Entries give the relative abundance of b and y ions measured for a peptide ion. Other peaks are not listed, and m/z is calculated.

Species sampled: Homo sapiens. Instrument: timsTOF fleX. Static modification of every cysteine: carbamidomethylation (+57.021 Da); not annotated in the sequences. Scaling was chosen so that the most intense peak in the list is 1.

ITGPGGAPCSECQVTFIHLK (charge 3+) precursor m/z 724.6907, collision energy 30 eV
260.1969  0.52 y2+
379.7316  0.61 y6++
397.2558  0.57 y3+
493.2951  0.59 y8++
510.3398  0.41 y4+
554.2933  0.42 b7+
573.3104  0.76 y9++
637.8317  1.00 y10++
657.4083  0.50 y5+
758.4559  0.89 y6+
809.8895  0.76 y13++
811.3767  0.44 b9+
845.4080  0.11 y14++
857.5244  0.45 y7+
873.9188  0.64 y15++
898.4088  0.31 b10+
950.9559  0.52 y17++
956.9377  0.64 b18++
979.4666  0.20 y18++
985.5829  0.45 y8+
1027.4513  0.54 b11+
1029.9905  0.76 y19++
1145.6135  0.22 y9+
1315.5405  0.46 b13+

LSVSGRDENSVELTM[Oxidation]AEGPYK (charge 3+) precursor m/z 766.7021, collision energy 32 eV
406.1864  0.30 y7++
456.7102  0.27 y8++
464.2504  0.27 y4+
479.7331  0.23 b9++
513.2523  0.29 y9++
523.2491  0.48 b10++
593.2930  0.38 y5+
627.3077  0.49 y11++
637.3046  1.00 b12++
664.3301  0.35 y6+
693.8466  0.37 b13++
744.3704  0.49 b14++
811.3655  0.34 y7+
817.8881  0.11 b15++
844.4159  0.19 b8+
912.4131  0.33 y8+
958.4589  0.20 b9+
999.9573  0.30 y18++
1025.4972  0.21 y9+
1045.4908  0.06 b10+
1049.4915  0.18 y19++
1093.0076  0.51 y20++
1144.5593  0.14 b11+
1154.5398  0.05 y10+
1340.6403  0.24 y12+

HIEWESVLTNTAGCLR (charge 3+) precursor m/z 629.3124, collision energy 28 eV
391.6770  1.00 b6++
396.1951  0.49 y7++
446.7189  0.76 y8++
497.7533  0.91 b8++
503.2609  0.30 y9++
505.2551  0.64 y4+
548.2771  0.96 b9++
566.2722  0.27 b4+
576.2922  0.40 y5+
655.8224  0.41 b11++
677.3399  0.54 y6+
695.3148  0.31 b5+
782.3468  0.79 b6+
791.3829  0.77 y7+
881.4152  0.57 b7+
892.4305  0.33 y8+
994.4993  0.46 b8+
1005.5146  0.40 y9+
1095.5470  0.19 b9+
1104.5830  0.18 y10+

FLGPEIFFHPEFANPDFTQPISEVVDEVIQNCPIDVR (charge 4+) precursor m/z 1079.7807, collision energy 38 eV
389.2143  0.50 y3+
599.3511  0.88 y5+
671.8428  0.85 y11++
759.3818  0.62 y6+
778.8905  1.00 y13++
823.9037  0.79 b14++
828.4247  0.52 y14++
1001.4833  0.56 y8+
1003.4778  0.13 b17++
1041.5304  0.67 y18++
1088.5564  0.35 b9+
1114.5674  0.71 y9+
1118.0309  0.59 b19++
1342.6783  0.56 y11+
1380.6709  0.44 b24++
1430.2051  0.61 b25++
1552.2399  0.32 b27++

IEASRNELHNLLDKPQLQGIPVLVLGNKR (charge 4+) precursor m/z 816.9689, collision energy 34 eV
498.3217  0.46 y9++
582.7914  0.50 b10++
799.5148  0.37 y7+
816.5014  0.42 y15++
817.4365  1.00 b14++
898.5833  0.21 y8+
938.0624  0.30 y17++
995.6360  0.47 y9+
1135.6162  0.26 b20++
1233.6768  0.17 b22++

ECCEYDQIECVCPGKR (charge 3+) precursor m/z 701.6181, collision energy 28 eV
438.7126  0.54 y7++
457.2881  0.65 y4+
503.2339  0.66 y8++
559.7759  0.39 y9++
617.3188  0.49 y5+
623.8052  0.46 y10++
681.3187  0.61 y11++
716.3872  0.46 y6+
762.8503  0.68 y12++
827.3716  0.34 y13++
876.4178  0.61 y7+
907.3870  1.00 y14++
1005.4604  0.10 y8+
1098.3867  0.16 b8+
1118.5446  0.11 y9+
1246.6031  0.31 y10+

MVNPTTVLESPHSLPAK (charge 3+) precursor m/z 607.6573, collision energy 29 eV
345.1591  0.69 b3+
418.7349  0.81 y8++
515.3188  0.31 y5+
738.9065  0.87 y14++
749.4304  0.95 y7+
795.9279  1.00 y15++
836.4625  0.35 y8+
845.4622  0.70 y16++
965.5051  0.51 y9+
1078.5891  0.52 y10+
1379.7529  0.73 y13+